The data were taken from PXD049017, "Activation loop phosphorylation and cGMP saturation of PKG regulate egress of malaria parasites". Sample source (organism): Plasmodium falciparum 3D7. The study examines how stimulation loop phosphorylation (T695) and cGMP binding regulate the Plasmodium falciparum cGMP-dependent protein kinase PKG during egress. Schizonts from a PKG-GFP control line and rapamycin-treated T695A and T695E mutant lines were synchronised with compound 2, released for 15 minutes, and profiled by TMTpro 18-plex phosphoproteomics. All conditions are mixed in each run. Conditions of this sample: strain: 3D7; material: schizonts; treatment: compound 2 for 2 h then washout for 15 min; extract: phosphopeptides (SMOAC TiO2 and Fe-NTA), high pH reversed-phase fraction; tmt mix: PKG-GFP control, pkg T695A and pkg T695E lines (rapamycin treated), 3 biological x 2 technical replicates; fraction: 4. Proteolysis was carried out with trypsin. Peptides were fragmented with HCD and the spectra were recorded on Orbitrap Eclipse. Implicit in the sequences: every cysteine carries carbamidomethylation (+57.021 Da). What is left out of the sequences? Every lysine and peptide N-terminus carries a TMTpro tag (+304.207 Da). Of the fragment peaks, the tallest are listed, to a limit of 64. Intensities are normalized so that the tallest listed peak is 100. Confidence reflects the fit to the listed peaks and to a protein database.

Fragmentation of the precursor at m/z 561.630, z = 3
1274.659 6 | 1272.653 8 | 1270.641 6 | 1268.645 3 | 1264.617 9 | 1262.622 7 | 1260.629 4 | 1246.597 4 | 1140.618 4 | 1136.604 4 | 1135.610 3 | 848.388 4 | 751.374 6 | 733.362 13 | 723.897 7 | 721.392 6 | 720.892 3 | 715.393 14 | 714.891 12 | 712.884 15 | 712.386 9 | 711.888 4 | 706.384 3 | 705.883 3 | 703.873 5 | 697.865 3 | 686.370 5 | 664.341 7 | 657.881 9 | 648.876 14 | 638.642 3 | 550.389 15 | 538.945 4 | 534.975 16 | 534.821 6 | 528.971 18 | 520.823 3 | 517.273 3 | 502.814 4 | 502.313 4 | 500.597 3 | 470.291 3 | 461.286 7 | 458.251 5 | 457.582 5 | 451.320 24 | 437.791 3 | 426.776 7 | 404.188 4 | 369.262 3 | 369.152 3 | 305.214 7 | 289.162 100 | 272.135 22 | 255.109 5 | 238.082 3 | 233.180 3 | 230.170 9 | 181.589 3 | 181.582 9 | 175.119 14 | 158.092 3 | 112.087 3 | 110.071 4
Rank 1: KDS[+79.9663]FLDNR (99%)
Elemental formula: C58[13C]14H118N15[15N]4O24P; Theoretical neutral mass: 1681.8686 Da; Explained intensity: 45%; From protein: Pv-fam-g protein (PF3D7_1455300, Q8IKS5); Protein positions: 290-297; Species: Plasmodium falciparum; Neutral mass: 1681.868 Da; Order not shown by the fragments: none
Ions assigned:
289.162 y(2)+
272.135 y(2)-NH3+
528.971 prec-H3PO4+++
175.119 y(1)+
648.876 b(6)-H3PO4++
733.362 y(6)-H3PO4+
461.286 b(3)-H3PO4++
426.776 b(2)++
664.341 y(5)+
305.214 whole tag
534.821 b(4)-H3PO4++
404.188 y(3)+
848.388 y(7)-H3PO4+
158.092 y(1)-NH3+
697.865 b(6)++
517.273 y(4)+
369.262 b(1)++
112.087 imm R-NH3